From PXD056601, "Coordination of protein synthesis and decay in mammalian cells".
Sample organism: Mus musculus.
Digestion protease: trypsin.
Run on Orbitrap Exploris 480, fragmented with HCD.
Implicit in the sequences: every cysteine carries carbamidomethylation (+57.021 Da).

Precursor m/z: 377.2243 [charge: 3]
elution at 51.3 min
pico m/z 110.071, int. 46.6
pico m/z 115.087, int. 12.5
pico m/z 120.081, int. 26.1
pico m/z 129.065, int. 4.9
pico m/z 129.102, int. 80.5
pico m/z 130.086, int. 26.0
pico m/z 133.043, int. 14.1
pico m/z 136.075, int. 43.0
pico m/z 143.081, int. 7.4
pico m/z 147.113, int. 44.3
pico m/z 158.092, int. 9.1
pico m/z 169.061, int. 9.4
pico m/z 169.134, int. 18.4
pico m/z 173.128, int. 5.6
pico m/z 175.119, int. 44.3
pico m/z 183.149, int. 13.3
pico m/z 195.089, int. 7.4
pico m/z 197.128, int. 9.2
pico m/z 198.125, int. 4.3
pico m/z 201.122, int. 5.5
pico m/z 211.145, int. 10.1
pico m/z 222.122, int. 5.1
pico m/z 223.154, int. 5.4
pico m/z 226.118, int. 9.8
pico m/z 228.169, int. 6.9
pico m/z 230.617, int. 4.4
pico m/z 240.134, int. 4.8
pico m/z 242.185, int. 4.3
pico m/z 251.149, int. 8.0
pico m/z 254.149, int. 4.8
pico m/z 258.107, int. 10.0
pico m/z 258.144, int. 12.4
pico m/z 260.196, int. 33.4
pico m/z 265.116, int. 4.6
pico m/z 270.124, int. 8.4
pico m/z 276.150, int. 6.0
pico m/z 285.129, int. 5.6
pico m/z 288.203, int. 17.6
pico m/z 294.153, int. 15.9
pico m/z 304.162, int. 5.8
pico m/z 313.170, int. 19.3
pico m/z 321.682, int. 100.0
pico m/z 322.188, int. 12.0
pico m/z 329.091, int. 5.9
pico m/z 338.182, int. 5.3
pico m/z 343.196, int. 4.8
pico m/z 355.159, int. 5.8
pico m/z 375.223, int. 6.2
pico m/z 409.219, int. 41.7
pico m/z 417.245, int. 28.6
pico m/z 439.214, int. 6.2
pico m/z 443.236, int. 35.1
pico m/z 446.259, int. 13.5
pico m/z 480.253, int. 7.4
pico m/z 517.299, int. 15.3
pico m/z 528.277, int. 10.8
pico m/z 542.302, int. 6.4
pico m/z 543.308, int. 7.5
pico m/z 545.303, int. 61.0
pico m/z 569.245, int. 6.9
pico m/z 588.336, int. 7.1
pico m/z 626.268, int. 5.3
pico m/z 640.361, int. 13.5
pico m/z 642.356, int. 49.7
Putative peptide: VKVSQAAADLK, probability 65%; else VKGSLGAAGELK, probability 30%
Another sequence also explains some of the peaks.
Neutral mass: 1128.651 Da
Ion assignments for the first candidate:
pico m/z 110.071, int. 46.6 ?
pico m/z 115.087, int. 12.5 ?
pico m/z 120.081, int. 26.1 ?
pico m/z 129.065, int. 4.9 ?
pico m/z 129.102, int. 80.5 y1-H2O
pico m/z 130.086, int. 26.0 y1-NH3
pico m/z 133.043, int. 14.1 ?
pico m/z 136.075, int. 43.0 ?
pico m/z 143.081, int. 7.4 ?
pico m/z 147.113, int. 44.3 y1
pico m/z 158.092, int. 9.1 ?
pico m/z 169.061, int. 9.4 ?
pico m/z 169.134, int. 18.4 ?
pico m/z 173.128, int. 5.6 ?
pico m/z 175.119, int. 44.3 ?
pico m/z 183.149, int. 13.3 ?
pico m/z 195.089, int. 7.4 ?
pico m/z 197.128, int. 9.2 ?
pico m/z 198.125, int. 4.3 ?
pico m/z 201.122, int. 5.5 ?
pico m/z 211.145, int. 10.1 b2-NH3
pico m/z 222.122, int. 5.1 ?
pico m/z 223.154, int. 5.4 ?
pico m/z 226.118, int. 9.8 ?
pico m/z 228.169, int. 6.9 b2
pico m/z 230.617, int. 4.4 ?
pico m/z 240.134, int. 4.8 ?
pico m/z 242.185, int. 4.3 y2-H2O
pico m/z 251.149, int. 8.0 ?
pico m/z 254.149, int. 4.8 ?
pico m/z 258.107, int. 10.0 ?
pico m/z 258.144, int. 12.4 ?
pico m/z 260.196, int. 33.4 y2
pico m/z 265.116, int. 4.6 ?
pico m/z 270.124, int. 8.4 ?
pico m/z 276.150, int. 6.0 ?
pico m/z 285.129, int. 5.6 ?
pico m/z 288.203, int. 17.6 ?
pico m/z 294.153, int. 15.9 ?
pico m/z 304.162, int. 5.8 ?
pico m/z 313.170, int. 19.3 ?
pico m/z 321.682, int. 100.0 ?
pico m/z 322.188, int. 12.0 ?
pico m/z 329.091, int. 5.9 ?
pico m/z 338.182, int. 5.3 ?
pico m/z 343.196, int. 4.8 ?
pico m/z 355.159, int. 5.8 ?
pico m/z 375.223, int. 6.2 y3
pico m/z 409.219, int. 41.7 ?
pico m/z 417.245, int. 28.6 ?
pico m/z 439.214, int. 6.2 ?
pico m/z 443.236, int. 35.1 y9-NH3^2+
pico m/z 446.259, int. 13.5 y4
pico m/z 480.253, int. 7.4 ?
pico m/z 517.299, int. 15.3 y5
pico m/z 528.277, int. 10.8 ?
pico m/z 542.302, int. 6.4 ?
pico m/z 543.308, int. 7.5 ?
pico m/z 545.303, int. 61.0 ?
pico m/z 569.245, int. 6.9 ?
pico m/z 588.336, int. 7.1 y6
pico m/z 626.268, int. 5.3 ?
pico m/z 640.361, int. 13.5 ?
pico m/z 642.356, int. 49.7 ?